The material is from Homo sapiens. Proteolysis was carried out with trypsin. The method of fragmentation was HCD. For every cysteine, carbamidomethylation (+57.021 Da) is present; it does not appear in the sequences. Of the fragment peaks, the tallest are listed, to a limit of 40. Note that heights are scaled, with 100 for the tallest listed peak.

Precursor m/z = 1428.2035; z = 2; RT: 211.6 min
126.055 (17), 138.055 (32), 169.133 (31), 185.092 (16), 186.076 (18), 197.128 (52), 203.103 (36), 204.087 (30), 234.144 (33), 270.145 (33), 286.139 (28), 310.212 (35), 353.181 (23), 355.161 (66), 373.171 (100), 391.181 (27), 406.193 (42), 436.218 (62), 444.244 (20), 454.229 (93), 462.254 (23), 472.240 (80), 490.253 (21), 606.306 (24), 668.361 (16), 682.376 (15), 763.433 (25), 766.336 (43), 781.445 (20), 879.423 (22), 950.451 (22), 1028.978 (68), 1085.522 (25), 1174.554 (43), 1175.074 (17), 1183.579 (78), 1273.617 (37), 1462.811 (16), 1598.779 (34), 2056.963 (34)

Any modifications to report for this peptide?
Nope.

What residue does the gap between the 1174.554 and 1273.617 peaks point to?
Gap: 99.063 | Match: valine (V) | Residue mass: 99.068

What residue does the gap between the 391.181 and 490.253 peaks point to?
The residue matching the gap of 99.072 is valine (V), residue mass 99.068.

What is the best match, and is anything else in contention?
TTTSVPVLPNSCPLDVSHAICSIGDSK
Probability correct: 99%
Alternative assignments: none found

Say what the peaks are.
[(169.133, "int(VP-CO)"), (185.092, "b2-H2O"), (197.128, "int(VP)"), (203.103, "b2"), (234.144, "y2"), (286.139, "b3-H2O"), (310.212, "int(PVL)"), (373.171, "b4-H2O"), (391.181, "b4"), (406.193, "y4"), (462.254, "a5"), (472.240, "b5-H2O"), (490.253, "b5"), (606.306, "y6"), (668.361, "b7-H2O"), (766.336, "y7"), (781.445, "b8-H2O"), (879.423, "y8"), (950.451, "y9"), (1028.978, "y19 2+"), (1085.522, "y20 2+"), (1174.554, "y11"), (1175.074, "y22-NH3 2+"), (1183.579, "y22 2+"), (1273.617, "y12"), (1598.779, "y15"), (2056.963, "y19")]

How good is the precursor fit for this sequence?
Computed m/z 1428.1993, giving +2.9 ppm error.

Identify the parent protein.
Calicin (CCIN, Q13939), residues 500 to 526.

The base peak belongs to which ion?
The ion b4-H2O accounts for m/z 373.171: the first 4 residues (TTTS), charge 1+ after loss of water.